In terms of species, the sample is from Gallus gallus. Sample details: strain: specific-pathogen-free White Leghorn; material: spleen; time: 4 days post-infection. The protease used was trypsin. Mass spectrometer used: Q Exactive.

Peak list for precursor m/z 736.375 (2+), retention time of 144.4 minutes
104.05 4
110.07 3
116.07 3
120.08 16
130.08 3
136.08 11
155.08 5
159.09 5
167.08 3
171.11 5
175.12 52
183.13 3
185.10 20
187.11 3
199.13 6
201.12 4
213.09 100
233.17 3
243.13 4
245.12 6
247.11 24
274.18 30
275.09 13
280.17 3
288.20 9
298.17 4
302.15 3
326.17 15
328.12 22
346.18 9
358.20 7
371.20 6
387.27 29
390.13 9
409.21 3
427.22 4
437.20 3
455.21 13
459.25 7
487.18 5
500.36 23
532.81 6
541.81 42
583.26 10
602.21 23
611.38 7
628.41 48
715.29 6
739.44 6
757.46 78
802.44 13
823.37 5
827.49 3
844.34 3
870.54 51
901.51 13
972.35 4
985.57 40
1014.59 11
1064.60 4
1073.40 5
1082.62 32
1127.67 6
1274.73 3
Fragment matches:
mz,ion
175.12,y1
387.27,y3
500.36,y4
628.41,y5
757.46,y6
870.54,y7
985.57,y8
1082.62,y9
541.81,y9^2
390.13,b3
487.18,b4
602.21,b5
715.29,b6
844.34,b7
739.44,y6-H2O
532.81,y9-H2O^2
247.11,a2
213.09,DP internal
243.13,LE internal
326.17,PDL internal
455.21,PDLE internal
136.08,Imm-Y
Proposed peptides:
  (-17.03)-QYDPDLEQLLVR 99%
Elemental formula: C66H102N16O22
From protein: Transgelin (TAGLN2, A0A8V1ALH2)
Location: 115-126
Protein's organism: Gallus gallus